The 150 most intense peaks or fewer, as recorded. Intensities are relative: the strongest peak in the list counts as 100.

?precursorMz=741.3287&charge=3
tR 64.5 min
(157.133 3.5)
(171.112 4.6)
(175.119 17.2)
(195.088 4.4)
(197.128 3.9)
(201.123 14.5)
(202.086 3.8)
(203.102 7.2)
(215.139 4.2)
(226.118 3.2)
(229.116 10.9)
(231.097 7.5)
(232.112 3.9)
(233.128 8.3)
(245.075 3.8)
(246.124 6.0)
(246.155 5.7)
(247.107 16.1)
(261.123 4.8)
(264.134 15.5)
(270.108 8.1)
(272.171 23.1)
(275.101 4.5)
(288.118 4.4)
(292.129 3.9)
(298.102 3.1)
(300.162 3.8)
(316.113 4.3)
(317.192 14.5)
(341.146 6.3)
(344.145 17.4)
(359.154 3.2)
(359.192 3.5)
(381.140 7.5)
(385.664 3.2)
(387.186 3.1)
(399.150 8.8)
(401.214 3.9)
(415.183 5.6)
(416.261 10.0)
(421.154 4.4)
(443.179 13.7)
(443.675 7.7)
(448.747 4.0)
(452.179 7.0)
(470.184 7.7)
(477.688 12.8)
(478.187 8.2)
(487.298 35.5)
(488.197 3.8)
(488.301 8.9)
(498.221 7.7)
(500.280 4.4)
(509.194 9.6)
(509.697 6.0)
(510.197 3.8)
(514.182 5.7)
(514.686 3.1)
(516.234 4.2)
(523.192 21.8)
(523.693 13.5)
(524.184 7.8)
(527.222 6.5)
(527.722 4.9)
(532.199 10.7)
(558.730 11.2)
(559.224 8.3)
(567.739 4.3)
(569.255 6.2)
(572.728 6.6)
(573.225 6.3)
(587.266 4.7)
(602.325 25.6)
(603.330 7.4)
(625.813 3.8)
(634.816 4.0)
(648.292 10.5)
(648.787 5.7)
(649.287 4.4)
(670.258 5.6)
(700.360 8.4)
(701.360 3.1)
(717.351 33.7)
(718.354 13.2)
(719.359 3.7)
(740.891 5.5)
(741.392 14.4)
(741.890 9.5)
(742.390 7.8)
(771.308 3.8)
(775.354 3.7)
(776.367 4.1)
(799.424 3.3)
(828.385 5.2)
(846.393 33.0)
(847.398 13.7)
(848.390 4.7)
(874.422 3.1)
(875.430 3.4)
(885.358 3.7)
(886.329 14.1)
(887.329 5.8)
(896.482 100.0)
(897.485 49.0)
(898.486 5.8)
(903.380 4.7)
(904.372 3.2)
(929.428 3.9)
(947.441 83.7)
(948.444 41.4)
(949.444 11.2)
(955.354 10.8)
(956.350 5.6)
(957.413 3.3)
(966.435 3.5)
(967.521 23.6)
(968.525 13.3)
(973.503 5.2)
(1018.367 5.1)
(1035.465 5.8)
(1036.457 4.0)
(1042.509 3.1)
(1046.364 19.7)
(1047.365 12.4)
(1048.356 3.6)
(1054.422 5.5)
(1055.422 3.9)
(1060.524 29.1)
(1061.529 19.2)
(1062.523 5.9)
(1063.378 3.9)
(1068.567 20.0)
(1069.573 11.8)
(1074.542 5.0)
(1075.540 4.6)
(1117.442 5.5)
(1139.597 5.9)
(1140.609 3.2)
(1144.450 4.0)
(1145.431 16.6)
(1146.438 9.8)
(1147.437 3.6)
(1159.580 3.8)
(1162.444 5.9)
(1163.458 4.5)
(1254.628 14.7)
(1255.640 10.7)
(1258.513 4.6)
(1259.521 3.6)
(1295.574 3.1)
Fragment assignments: 171.11 is internal AV, 175.12 is y1, 197.13 is internal IT-H2O, 203.10 is internal TE-CO, 215.14 is internal IT, 231.10 is internal TE, 245.08 is internal ED, 246.16 is y2, 264.13 is a2, 275.10 is b2-NH3, 292.13 is b2, 300.16 is y3-NH3, 317.19 is y3, 344.15 is b6++, 385.66 is b7-H2O++, 415.18 is y8-NH3++, 416.26 is y4, 443.18 is b8-H2O++, 452.18 is b8++, 487.30 is y5, 488.30 is y5 iso1, 523.19 is b9-H2O++, 523.69 is b9-H2O++ iso1, 532.20 is b9++, 572.73 is b10-H2O++, 573.23 is b10-H2O++ iso1, 602.33 is y6, 603.33 is y6 iso1, 670.26 is b6-NH3, 717.35 is y7, 718.35 is y7 iso1, 719.36 is y7 iso2, 771.31 is b7-NH3, 828.39 is y8-H2O, 846.39 is y8, 847.40 is y8 iso1, 886.33 is b8-NH3, 887.33 is b8-NH3 iso1, 929.43 is y9-H2O, 947.44 is y9, 948.44 is y9 iso1, 949.44 is y9 iso2, 957.41 is y18-NH3++, 1042.51 is y10-H2O, 1046.36 is b9-NH3, 1047.37 is b9-NH3 iso1, 1060.52 is y10, 1061.53 is y10 iso1, 1063.38 is b9, 1144.45 is b10-H2O, 1145.43 is b10-NH3, 1146.44 is b10-NH3 iso1, 1147.44 is b10-NH3 iso2, 1258.51 is b11-NH3, 1259.52 is b11-NH3 iso1
Peptide candidates: {"QYGSNHTDC[Carbamidomethyl]VITEDDAVAAR": "high"}
Modifications: carbamidomethylation on C9 | Elemental formula: C90H140N28O36S | Calculated mass: 2220.9706 Da | Precursor mass error: -2.8 ppm | Intensity explained: 48% | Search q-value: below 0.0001 | From protein: Gamma-glutamyl phosphate reductase (proA, Q5LRY6) | Species: Ruegeria pomeroyi | Neutral mass: 2220.964 Da
Likely also present: VEDATAPVAEVEPR, charge 2, m/z 741.87; its peaks: 229.12 is b2, 272.17 is y2, 401.21 is y3, 500.28 is y4, 587.27 is b6, 700.36 is y6, 799.42 is y7, 896.48 is y8, 967.52 is y9, 1068.57 is y10, 1139.60 is y11, 1254.63 is y12

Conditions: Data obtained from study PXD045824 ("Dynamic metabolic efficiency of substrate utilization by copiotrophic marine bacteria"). Species in the dataset: Alteromonas macleodii and Ruegeria pomeroyi DSS-3. Protein extracts, tryptic digest; trap and C18 Reprosil-Gold nanoLC column, 190 min formic acid/acetonitrile gradient; Orbitrap Fusion, orbitrap MS1 at 240000 resolution, data-dependent ion-trap MS/MS, label-free. Experimental condition: strain: DSS-3; material: cells; medium: acetate. Enzyme: trypsin. For these measurements the instrument was Orbitrap Fusion.